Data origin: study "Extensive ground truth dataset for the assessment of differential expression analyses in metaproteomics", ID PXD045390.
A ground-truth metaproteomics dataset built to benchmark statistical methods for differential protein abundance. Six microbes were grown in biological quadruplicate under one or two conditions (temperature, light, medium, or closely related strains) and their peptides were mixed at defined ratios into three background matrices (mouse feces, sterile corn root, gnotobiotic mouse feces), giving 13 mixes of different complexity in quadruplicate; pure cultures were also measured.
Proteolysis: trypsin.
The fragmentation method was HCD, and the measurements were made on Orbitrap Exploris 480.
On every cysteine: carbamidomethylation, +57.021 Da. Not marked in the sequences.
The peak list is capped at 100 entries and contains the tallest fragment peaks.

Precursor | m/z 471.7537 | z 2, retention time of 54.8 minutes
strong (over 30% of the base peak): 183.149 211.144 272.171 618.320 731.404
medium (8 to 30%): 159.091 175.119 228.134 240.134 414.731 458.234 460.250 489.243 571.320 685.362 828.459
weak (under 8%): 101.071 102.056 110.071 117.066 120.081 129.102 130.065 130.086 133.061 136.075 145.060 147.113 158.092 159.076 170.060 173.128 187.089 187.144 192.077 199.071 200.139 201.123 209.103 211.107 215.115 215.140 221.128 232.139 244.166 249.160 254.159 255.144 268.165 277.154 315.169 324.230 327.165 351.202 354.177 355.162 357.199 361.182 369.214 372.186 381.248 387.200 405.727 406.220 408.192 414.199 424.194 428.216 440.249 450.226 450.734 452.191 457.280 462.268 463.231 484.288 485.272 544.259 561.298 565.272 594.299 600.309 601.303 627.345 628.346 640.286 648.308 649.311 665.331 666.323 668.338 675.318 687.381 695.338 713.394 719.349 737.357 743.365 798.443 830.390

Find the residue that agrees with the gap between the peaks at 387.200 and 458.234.
For a gap of 71.034, the match is alanine (A), with residue mass 71.037.

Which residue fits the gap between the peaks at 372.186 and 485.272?
Difference 113.086, in line with leucine or isoleucine (L/I) (residue mass 113.084).

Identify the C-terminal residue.
R = arginine.

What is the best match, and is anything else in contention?
GSINLADPR - confident

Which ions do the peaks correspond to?
117.066 [a(2)], 145.060 [b(2)], 158.092 [y(1)-NH3], 175.119 [y(1)], 240.134 [b(3)-H2O], 254.159 [y(2)-H2O], 255.144 [y(2)-NH3], 272.171 [y(2)], 277.154 [y(5)-H2O²⁺], 354.177 [b(4)-H2O], 355.162 [b(4)-NH3], 372.186 [b(4)], 387.200 [y(3)], 414.199 [NLAD internal], 458.234 [y(4)], 485.272 [b(5)], 571.320 [y(5)], 668.338 [y(6)-NH3], 685.362 [y(6)], 798.443 [y(7)]
Probably mixed in: LPIGTPTSR, charge 2, m/z 471.27; its peaks: 211.144 [b(2)], 324.230 [b(3)], 381.248 [b(4)], 460.250 [y(4)], 561.298 [y(5)], 618.320 [y(6)], 731.404 [y(7)], 828.459 [y(8)]